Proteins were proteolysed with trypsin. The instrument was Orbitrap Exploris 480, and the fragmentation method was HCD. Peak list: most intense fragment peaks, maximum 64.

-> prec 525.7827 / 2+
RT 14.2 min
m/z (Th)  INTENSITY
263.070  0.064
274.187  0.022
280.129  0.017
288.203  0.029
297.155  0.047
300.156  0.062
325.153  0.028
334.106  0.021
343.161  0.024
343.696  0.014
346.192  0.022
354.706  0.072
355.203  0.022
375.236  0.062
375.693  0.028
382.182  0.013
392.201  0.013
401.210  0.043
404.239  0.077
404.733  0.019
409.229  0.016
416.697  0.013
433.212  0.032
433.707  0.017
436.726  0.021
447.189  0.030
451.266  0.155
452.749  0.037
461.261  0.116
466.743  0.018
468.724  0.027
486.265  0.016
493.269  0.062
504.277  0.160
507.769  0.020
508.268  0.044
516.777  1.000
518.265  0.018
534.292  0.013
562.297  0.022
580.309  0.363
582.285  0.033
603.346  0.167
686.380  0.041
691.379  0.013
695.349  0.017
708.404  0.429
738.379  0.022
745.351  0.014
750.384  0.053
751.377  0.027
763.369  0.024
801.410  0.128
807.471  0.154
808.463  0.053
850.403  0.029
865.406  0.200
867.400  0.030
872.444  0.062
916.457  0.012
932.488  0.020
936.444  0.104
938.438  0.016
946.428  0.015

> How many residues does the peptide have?
The peptide is 8 residues long.

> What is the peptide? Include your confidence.
ENVKEYLR, confident

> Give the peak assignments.
516.777: parent-H2O++, 708.404: y_5+, 580.309: y_4+, 451.266: y_3+, 807.471: y_6+, 461.261: y_7++, 404.239: y_6++, 354.706: y_5++, 452.749: y_7-NH3++, 582.285: b_5-H2O+, 288.203: y_2+, 325.153: b_3-H2O+, 763.369: b_6+, 343.161: b_3+, 562.297: y_4-H2O+, 346.192: y_5-NH3++, 745.351: b_6-H2O+, 382.182: b_6++, 691.379: y_5-NH3+, 534.292: int(KEYL)
Likely co-fragmented peptide: LADM[Oxidation]VETVR (2+, m/z 525.27): 274.187: y_2+, 300.156: b_3+, 375.236: y_3+, 447.189: b_4+, 504.277: y_4+, 603.346: y_5+, 750.384: y_6+, 865.406: y_7+, 936.444: y_8+